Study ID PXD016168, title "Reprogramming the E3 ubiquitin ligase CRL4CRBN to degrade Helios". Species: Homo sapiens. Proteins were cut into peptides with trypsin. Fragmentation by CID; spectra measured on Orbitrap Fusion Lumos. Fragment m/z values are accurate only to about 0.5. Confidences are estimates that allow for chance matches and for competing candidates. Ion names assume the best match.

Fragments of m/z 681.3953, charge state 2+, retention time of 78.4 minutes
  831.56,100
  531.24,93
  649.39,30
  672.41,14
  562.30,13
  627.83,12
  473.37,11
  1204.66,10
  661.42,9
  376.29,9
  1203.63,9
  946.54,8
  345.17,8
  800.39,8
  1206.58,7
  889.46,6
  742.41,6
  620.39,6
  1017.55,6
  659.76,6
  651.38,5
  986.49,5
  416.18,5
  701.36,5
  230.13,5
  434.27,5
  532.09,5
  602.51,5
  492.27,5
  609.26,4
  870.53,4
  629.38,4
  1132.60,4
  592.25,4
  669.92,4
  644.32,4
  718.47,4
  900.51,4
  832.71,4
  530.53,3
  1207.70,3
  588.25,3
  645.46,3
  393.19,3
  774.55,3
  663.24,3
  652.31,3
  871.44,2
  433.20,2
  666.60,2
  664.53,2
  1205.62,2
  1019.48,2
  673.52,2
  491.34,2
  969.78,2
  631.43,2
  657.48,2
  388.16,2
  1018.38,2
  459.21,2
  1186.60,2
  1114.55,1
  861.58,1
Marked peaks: 345.17 -> b1 | 376.29 -> y1 | 416.18 -> b2 | 531.24 -> b3 | 532.09 -> b3 13C | 562.30 -> y2 | 588.25 -> b4 | 644.32 -> y3-NH3 | 661.42 -> y3 | 672.41 -> p-H2O²⁺ | 701.36 -> b5 | 774.55 -> y4 | 800.39 -> b6 | 831.56 -> y5 | 832.71 -> y5 13C | 946.54 -> y6 | 986.49 -> b7 | 1017.55 -> y7 | 1018.38 -> y7 13C
First choice: [+229.1629]-DAN[+0.9840]GIVWK[+229.1629]
Confidence in the match: 99%
Mods: a TMT 6/10/11-plex tag on the N-terminus, deamidation on N3 and a TMT 6/10/11-plex tag on K8
Formula: C57[13C]8H102N12[15N]2O17
Calculated monoisotopic mass: 1360.7756 Da
Bond coverage: 7 of 7
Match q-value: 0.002
Protein: Integrator complex subunit 7 (INTS7, Q9NVH2)
Protein's organism: Homo sapiens
Precursor neutral mass: 1360.776 Da
Stretches of unproven order: none